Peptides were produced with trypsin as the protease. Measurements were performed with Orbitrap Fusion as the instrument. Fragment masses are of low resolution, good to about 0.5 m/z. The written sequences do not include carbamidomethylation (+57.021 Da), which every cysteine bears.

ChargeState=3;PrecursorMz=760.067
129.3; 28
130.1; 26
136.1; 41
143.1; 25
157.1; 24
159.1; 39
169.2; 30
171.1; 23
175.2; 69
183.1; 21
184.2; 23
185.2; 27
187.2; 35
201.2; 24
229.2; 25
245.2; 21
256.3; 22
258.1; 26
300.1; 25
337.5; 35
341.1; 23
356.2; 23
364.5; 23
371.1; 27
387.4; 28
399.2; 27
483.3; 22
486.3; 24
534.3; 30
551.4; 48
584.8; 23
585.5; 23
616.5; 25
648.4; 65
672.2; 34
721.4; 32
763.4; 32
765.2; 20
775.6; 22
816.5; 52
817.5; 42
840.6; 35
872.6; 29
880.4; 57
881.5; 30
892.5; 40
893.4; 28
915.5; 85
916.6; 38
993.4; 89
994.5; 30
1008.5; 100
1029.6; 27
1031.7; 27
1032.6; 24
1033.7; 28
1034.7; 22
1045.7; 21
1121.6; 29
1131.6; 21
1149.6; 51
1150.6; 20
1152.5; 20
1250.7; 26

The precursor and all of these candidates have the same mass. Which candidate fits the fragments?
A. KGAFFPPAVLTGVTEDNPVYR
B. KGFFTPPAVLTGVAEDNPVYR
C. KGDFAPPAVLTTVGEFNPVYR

KGAFFPPAVLTGVTEDNPVYR, option A.

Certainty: confident
Peak annotations: 993.4 is y8+, 915.5 is b9+, 175.2 is y1+, 648.4 is y5+ or b6+, 816.5 is b8+, 1149.6 is y10+, 551.4 is b5+, 136.1 is imm. Y, 892.5 is y7+, 916.6 is b9+ isotope, 763.4 is y6+, 534.3 is y4+, 994.5 is y8+ isotope, 169.2 is b2-NH3+, 129.3 is b3++, 893.4 is y7+ isotope, 1250.7 is y11+, 229.2 is a3+, 157.1 is y1-H2O+, 1150.6 is y10+ isotope